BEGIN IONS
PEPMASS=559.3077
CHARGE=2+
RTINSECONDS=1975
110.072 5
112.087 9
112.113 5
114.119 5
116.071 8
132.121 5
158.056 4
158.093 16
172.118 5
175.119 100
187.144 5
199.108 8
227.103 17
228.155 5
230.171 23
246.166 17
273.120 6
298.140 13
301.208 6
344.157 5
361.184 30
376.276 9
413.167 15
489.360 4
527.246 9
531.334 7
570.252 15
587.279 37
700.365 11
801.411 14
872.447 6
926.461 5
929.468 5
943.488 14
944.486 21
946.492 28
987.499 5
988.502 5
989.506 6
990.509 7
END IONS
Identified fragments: nothing assigned
Best hit: unidentified

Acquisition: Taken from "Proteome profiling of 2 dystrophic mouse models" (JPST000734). Sample source (organism): Mus musculus. The proteins were cleaved with trypsin. Spectra were acquired by HCD fragmentation; the instrument was Q Exactive.